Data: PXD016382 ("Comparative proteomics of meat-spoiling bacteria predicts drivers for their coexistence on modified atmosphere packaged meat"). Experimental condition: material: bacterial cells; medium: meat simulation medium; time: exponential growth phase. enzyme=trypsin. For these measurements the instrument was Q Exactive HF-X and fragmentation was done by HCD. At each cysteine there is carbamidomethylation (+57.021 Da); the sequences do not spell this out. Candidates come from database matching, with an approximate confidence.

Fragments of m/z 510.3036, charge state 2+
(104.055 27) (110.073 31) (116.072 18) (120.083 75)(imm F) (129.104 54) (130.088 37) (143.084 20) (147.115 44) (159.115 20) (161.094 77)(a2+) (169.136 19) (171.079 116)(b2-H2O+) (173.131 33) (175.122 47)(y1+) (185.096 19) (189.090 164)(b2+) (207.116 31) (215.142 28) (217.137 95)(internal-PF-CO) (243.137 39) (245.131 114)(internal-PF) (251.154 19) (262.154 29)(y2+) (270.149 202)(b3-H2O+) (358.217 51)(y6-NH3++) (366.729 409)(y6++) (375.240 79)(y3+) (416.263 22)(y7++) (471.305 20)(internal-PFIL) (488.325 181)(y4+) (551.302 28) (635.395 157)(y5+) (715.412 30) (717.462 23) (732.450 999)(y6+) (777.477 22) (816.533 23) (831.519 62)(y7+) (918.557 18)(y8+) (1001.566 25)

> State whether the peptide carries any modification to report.
No.

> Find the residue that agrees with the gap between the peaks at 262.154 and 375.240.
Here the gap is 113.086, a match for leucine or isoleucine (L/I) with its residue mass of 113.084.

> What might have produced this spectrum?
TSVPFILSR (99%)

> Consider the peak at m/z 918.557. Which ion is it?
The peak at m/z 918.557 is y8+: the last 8 residues (SVPFILSR), charge 1+.

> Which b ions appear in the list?
b2.